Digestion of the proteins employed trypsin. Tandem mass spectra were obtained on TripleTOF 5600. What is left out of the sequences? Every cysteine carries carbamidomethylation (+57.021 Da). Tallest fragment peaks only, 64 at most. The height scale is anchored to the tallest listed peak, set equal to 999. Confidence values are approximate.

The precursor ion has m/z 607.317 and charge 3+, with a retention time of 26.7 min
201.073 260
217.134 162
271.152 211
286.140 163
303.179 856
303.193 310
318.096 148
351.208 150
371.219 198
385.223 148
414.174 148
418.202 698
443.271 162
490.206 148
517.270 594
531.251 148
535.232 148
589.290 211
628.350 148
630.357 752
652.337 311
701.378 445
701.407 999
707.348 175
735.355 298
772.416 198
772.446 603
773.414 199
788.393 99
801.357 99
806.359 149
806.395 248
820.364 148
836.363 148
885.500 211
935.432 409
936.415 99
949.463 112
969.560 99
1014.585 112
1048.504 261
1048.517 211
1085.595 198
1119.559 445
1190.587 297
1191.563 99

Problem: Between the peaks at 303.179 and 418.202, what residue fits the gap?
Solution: The distance between the peaks is 115.023, which fits the residue mass of aspartate (D), 115.027.

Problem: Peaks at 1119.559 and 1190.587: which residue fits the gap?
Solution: Delta = 71.028; match: alanine (A) (residue mass 71.037).

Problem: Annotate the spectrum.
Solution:
701.407: y7
303.179: y3
630.357: y6
418.202: y4
772.446: y8
517.270: y5
1119.559: b11
935.432: b9
735.355: b7
1190.587: b12
806.395: b8
885.500: y9
1048.517: b10
1085.595: y11
286.140: VDA internal
531.251: b5

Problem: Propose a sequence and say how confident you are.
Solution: VTAVCGFAELAALVDAGR
Match confidence: 0.99

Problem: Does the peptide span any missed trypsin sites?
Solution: It has none.

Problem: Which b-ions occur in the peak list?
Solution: b5, b7, b8, b9, b10, b11 and b12.